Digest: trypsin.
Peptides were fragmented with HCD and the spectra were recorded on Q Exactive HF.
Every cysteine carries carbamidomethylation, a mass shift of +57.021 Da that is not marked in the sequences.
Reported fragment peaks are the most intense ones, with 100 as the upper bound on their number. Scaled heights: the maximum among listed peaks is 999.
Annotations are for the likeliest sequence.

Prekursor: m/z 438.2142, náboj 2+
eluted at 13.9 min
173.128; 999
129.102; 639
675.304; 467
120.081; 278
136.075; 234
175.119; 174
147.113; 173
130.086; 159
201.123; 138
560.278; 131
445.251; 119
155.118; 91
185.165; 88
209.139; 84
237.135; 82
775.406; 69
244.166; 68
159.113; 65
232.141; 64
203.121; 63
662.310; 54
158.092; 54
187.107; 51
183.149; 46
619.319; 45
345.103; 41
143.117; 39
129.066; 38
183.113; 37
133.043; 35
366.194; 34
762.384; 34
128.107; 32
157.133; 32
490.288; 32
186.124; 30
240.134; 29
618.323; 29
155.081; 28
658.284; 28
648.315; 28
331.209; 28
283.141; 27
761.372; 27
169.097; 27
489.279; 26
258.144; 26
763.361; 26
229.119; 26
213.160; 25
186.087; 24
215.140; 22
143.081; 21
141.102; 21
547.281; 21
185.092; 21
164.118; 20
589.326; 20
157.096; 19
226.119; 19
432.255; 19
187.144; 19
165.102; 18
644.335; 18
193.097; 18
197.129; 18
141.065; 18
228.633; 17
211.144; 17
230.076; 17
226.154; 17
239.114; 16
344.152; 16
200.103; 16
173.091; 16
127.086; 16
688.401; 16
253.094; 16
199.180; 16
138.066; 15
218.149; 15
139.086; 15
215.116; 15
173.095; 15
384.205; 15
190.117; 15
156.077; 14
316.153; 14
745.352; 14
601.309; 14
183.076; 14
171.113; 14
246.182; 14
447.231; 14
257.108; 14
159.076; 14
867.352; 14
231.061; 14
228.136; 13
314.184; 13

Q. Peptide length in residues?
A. The peptide is 8 residues long.

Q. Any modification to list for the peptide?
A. No, none.

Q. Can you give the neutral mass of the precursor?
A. M = (m/z − 1.00728) × 2 = 874.414 Da.

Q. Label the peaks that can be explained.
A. y(1) +R = 175.119, y(2) +G = 232.141, y(3) +V = 331.209, y(4) +N = 445.251, y(5) +D = 560.278, y(6) +D = 675.304, b(2) +SL = 201.123, b(3) +D = 316.153, y(1)-NH3 = 158.092, y(2)-NH3 = 215.116, y(3)-NH3 = 314.184, y(6)-NH3 = 658.284, b(2)-H2O = 183.113, a(2) = 173.128, internal DDN = 345.103

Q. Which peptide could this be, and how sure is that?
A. SLDDNVGR [99%]

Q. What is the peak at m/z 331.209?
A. The signal at m/z 331.209 corresponds to y(3), namely the last 3 residues (VGR), charge 1+.

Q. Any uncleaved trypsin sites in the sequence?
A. The peptide contains none.